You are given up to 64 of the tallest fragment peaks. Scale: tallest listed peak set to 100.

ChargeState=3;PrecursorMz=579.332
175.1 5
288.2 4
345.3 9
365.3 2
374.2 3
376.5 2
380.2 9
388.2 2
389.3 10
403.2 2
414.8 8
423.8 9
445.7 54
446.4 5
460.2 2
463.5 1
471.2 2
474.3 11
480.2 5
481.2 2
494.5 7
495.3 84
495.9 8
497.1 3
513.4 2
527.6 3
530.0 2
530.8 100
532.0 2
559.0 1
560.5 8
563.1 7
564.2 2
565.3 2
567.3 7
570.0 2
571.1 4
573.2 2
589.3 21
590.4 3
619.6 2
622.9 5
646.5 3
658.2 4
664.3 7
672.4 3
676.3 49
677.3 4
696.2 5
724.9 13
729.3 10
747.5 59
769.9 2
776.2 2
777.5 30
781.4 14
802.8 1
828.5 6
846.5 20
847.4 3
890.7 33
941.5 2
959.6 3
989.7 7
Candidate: [TMT6plex]-YGLTLLVASDEGLR
Est. probability: 99%
Other candidates: none close
PTMs: a TMT 6/10/11-plex tag on the N-terminus | Share of listed intensity explained: 83% | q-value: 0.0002 | Protein match: Mitotic spindle checkpoint protein MAD2 (PAPYR_2663, A0ABQ8UNT7) | Position in protein: 49-62 | Species: Paratrimastix pyriformis | Order taken from the database: G2-L5
Peaks accounted for: y1 175.1 | y2 288.2 | y3 345.3 | y7++ 374.2 | b5++ 389.3 | y8-H2O++ 414.8 | y8++ 423.8 | b6++ 445.7 | y4 474.3 | b7++ 495.3 | b8++ 530.8 | y5 589.3 | y5 M+1 590.4 | b10-H2O++ 622.9 | b4-H2O 646.5 | y13++ 672.4 | y6 676.3 | y6 M+1 677.3 | b12++ 724.9 | y7-H2O 729.3 | y7 747.5 | b5 777.5 | b13++ 781.4 | y8-H2O 828.5 | y8 846.5 | y8 M+1 847.4 | b6 890.7 | y9 959.6 | b7 989.7

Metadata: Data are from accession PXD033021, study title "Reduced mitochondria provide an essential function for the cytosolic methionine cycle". Taxon: Paratrimastix pyriformis. Sample conditions: material: cells; tmt channels: differential centrifugation subcellular fractions (LOPIT). For digestion, trypsin was used. MS/MS on Orbitrap Fusion, fragmentation by CID. Fragment tolerance: 0.5 m/z.